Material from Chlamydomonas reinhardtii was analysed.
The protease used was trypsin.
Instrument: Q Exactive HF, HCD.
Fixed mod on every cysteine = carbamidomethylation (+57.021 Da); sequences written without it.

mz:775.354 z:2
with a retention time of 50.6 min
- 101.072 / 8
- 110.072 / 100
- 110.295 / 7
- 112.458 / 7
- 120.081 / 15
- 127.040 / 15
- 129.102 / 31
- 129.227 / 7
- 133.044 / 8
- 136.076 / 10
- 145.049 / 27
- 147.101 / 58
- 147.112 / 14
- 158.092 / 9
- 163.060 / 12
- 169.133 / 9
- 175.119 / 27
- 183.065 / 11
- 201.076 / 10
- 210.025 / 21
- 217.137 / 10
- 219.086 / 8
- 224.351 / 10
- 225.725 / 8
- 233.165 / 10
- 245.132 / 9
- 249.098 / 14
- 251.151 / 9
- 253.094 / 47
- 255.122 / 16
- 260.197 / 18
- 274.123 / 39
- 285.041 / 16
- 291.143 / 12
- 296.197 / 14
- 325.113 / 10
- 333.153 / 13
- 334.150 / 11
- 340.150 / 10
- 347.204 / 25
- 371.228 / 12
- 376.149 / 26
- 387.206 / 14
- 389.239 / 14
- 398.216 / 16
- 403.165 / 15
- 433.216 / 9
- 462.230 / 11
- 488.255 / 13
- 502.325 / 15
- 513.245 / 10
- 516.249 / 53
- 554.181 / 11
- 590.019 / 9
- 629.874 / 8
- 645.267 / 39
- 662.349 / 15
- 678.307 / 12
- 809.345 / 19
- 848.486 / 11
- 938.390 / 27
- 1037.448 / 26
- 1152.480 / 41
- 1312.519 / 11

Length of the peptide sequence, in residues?
Peptide length = 13 residues.

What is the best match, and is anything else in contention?
FLHDVEMTDDATR
Conf.: firm, 99%

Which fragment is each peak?
- imm. H, 110.072
- y(10), 1152.480
- y(11)(2+), 645.267
- y(1), 175.119
- y(8), 938.390
- y(9), 1037.448
- y(3), 347.204
- y(7), 809.345
- b(3), 398.216
- imm. F, 120.081
- y(6), 678.307
- y(4), 462.230
- b(4), 513.245
- a(2), 233.165
- y(1)-17, 158.092

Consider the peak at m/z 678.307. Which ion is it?
The signal at m/z 678.307 corresponds to y(6), namely the last 6 residues (TDDATR), charge 1+.

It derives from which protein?
Dynein axonemal heavy chain 7 (CHLRE_05g244250v5, A0A2K3DSC5), residues 2793 to 2805.